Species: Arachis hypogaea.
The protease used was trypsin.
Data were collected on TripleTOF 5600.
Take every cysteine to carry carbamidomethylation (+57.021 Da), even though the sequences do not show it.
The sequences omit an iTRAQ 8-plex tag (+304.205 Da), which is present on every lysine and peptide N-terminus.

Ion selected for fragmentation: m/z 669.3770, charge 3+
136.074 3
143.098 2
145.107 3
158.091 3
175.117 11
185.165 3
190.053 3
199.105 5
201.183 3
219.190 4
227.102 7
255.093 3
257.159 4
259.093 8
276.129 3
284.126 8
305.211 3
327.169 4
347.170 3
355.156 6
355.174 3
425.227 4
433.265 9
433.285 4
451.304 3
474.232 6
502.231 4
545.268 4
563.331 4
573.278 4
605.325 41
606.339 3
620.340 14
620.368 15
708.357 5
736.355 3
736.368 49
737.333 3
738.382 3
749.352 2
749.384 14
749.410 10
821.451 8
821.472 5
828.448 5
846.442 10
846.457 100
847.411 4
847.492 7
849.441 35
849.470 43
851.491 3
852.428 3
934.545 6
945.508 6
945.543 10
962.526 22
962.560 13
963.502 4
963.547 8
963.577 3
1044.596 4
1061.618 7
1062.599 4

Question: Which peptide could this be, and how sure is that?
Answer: QGDMLLVVPEGAFAVR, probability 0.99

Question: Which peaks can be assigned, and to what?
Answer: 158.091 [y1-NH3+] | 175.117 [y1+] | 257.159 [y2-NH3+] | 305.211 [intact tag] | 347.170 [int. GAFA] | 433.265 [b1+] | 563.331 [y5+] | 605.325 [b3+] | 620.340 [y6+] | 708.357 [a4+] | 736.355 [b4+] | 749.384 [y7+] | 828.448 [y8-H2O+] | 846.442 [y8+] | 849.441 [b5+] | 945.508 [y9+] | 962.526 [b6+] | 1044.596 [y10+] | 1061.618 [b7+]

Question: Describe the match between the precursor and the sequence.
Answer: The calculated value is m/z 669.3731, and the resulting error is +5.9 ppm.

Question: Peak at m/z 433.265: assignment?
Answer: What appears at m/z 433.265 is b1+, namely the first residue (Q), charge 1+.

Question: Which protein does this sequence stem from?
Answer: DUF642 domain-containing protein (Ahy_A06g030368, A0A445CVZ8), residues 71 to 86; number of other genes with the same peptide: 1.